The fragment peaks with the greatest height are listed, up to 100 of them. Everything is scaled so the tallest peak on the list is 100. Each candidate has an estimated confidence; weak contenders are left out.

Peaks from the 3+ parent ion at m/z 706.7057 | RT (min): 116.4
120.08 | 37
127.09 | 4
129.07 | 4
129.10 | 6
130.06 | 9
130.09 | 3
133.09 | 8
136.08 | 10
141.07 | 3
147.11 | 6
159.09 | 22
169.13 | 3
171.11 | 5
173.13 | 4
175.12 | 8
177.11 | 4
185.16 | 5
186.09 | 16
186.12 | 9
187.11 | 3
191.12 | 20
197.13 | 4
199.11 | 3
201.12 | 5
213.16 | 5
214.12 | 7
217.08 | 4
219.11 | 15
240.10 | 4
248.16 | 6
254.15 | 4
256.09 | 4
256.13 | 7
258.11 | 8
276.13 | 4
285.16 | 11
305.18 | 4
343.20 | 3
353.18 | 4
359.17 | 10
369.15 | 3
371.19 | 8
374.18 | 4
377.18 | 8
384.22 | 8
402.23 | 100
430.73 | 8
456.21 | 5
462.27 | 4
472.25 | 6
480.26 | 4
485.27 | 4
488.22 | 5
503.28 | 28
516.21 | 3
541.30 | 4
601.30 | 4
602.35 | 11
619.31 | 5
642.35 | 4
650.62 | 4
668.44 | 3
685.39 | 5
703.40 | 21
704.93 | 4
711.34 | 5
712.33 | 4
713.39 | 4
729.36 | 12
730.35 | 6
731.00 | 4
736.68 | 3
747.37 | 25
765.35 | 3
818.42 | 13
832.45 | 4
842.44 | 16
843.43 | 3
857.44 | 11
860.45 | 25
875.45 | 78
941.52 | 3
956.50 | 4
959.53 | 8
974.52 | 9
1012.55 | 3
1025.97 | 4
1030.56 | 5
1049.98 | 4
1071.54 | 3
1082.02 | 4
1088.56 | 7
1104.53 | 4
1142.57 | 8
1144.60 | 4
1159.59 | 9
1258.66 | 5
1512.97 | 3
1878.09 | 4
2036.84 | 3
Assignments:
147.11	y1
248.16	y2
305.18	y3
402.23	y4
503.28	y5
602.35	y6
703.40	y7
818.42	y8
875.45	y9
974.52	y10
1088.56	y11
1159.59	y12
1258.66	y13
219.11	b2
276.13	b3
377.18	b4
619.31	b6
747.37	b7
860.45	b8
959.53	b9
1030.56	b10
1144.60	b11
129.10	y1-H2O
130.09	y1-NH3
384.22	y4-H2O
485.27	y5-H2O
685.39	y7-H2O
343.20	y7-H2O²⁺
857.44	y9-H2O
956.50	y10-H2O
1142.57	y12-NH3
359.17	b4-H2O
472.25	b5-H2O
601.30	b6-H2O
729.36	b7-H2O
842.44	b8-H2O
1012.55	b10-H2O
191.12	a2
832.45	a8
129.07	internal-AG
171.11	internal-VA
173.13	internal-TV-CO
185.16	internal-IV-CO
186.09	internal-AN
186.12	internal-NV-CO
199.11	internal-TP
201.12	internal-TV
213.16	internal-IV
214.12	internal-NV
217.08	internal-DT
240.10	internal-EQ-H2O
256.13	internal-TPG
258.11	internal-EQ
285.16	internal-VAN
353.18	internal-IEQ-H2O
371.19	internal-IEQ
120.08	imm. F
First choice: FAGTIEQIVANVGDTVTPGTK
Confidence: 0.99
Modifications: none; Precursor error: -2.4 ppm; Share of listed intensity explained: 76%; Bond coverage: 18 of 20; Order taken from the database: F1-A2, I5-E6

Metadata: The biological source of the sample is Marchantia polymorpha. Digest: trypsin. Mass spectrometer: Orbitrap Exploris 480. Fragmentation method: HCD.